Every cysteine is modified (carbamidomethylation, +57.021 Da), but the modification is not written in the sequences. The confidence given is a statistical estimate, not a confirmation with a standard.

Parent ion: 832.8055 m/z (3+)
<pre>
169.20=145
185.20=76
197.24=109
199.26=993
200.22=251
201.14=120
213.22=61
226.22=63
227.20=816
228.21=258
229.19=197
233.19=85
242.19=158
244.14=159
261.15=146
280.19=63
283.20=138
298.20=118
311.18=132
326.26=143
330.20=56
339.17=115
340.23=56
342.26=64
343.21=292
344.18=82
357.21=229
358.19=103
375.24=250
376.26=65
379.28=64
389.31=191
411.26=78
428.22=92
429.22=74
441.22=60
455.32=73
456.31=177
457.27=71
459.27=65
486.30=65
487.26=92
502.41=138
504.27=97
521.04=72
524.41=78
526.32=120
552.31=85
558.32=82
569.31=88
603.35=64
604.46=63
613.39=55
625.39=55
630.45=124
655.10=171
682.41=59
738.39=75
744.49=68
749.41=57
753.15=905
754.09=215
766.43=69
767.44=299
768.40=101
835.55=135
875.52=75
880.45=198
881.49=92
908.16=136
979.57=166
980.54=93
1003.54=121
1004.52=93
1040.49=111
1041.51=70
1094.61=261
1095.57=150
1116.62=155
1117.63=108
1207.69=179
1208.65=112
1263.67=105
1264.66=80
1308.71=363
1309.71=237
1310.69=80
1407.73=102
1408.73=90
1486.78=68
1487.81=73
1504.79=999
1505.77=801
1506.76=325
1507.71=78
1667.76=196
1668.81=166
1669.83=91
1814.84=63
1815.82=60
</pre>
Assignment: IIVENLFYPVTLDVLHQIFSK(+8) [almost certain]
Modified residues: a heavy SILAC label on K21
Calculated monoisotopic mass: 2495.3919 Da
Error: +1.1 ppm
Intensity explained: 55%
Bonds covered: 17 of 20
Organism: Homo sapiens
Measured neutral mass: 2495.395 Da
Explained peaks:
m/z 242.19: y2
m/z 389.31: y3
m/z 502.41: y4
m/z 630.45: y5
m/z 767.44: y6
m/z 880.45: y7
m/z 979.57: y8
m/z 1094.61: y9
m/z 1207.69: y10
m/z 1308.71: y11
m/z 655.10: y11++
m/z 1407.73: y12
m/z 1504.79: y13
m/z 753.15: y13++
m/z 1814.84: y15
m/z 908.16: y15++
m/z 227.20: b2
m/z 326.26: b3
m/z 455.32: b4
m/z 569.31: b5
m/z 682.41: b6
m/z 613.39: y5-NH3
m/z 749.41: y6-H2O
m/z 1486.78: y13-H2O
m/z 1487.81: y13-NH3
m/z 552.31: b5-NH3
m/z 199.26: a2
m/z 298.20: a3
m/z 768.40: y6 isotope
m/z 881.49: y7 isotope
m/z 980.54: y8 isotope
m/z 1095.57: y9 isotope
m/z 1208.65: y10 isotope
m/z 1309.71: y11 isotope
m/z 1408.73: y12 isotope
m/z 1505.77: y13 isotope
m/z 1815.82: y15 isotope

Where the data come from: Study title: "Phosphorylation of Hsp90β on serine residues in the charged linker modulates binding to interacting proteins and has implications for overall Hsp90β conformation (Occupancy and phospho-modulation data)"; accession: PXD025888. The sample under study is from Homo sapiens. Mass spectrometer used: Orbitrap Fusion. Expect fragment mass errors of up to 0.5 m/z.